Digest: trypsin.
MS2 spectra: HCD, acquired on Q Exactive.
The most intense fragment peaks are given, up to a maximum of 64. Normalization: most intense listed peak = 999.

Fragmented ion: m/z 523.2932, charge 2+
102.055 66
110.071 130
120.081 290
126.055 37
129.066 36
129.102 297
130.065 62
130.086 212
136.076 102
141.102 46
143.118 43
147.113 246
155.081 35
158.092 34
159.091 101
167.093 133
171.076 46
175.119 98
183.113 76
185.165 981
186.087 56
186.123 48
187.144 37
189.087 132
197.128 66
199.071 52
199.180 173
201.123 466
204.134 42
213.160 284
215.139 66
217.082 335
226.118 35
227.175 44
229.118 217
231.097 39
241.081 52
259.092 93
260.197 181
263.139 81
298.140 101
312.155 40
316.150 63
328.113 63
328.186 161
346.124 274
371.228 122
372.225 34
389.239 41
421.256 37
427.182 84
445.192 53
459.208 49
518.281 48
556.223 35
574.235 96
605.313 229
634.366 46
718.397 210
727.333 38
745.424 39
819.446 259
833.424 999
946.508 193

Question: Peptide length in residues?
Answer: 9 amino acid residues.

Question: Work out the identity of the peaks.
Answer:
- 147.113: y1
- 260.197: y2
- 389.239: y3
- 518.281: y4
- 605.313: y5
- 718.397: y6
- 833.424: y7
- 946.508: y8
- 213.160: b2
- 328.186: b3
- 129.102: y1-H2O
- 130.086: y1-NH3
- 371.228: y3-H2O
- 185.165: a2
- 183.113: int(IS-H2O)
- 189.087: int(SE-CO)
- 199.071: int(SE-H2O)
- 201.123: int(IS)
- 217.082: int(SE)
- 229.118: int(LD)
- 231.097: int(EE-CO)
- 241.081: int(EE-H2O)
- 259.092: int(EE)
- 298.140: int(DIS-H2O)
- 316.150: int(DIS)
- 328.113: int(SEE-H2O)
- 346.124: int(SEE)
- 445.192: int(DISE)
- 459.208: int(ISEE)
- 102.055: E immonium

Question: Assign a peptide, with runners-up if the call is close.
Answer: VLDISEEIK
Probability: 99%

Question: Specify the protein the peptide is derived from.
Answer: Bm405, isoform a (Bm405, A0A1I9G1F8), residues 639 to 647 (shared; other genes: 1).

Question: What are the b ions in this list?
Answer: b2 and b3.

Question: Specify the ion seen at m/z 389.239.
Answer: Peak m/z 389.239 -> y3: the last 3 residues (EIK), charge 1+.

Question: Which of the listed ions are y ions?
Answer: y1, y2, y3, y4, y5, y6, y7 and y8.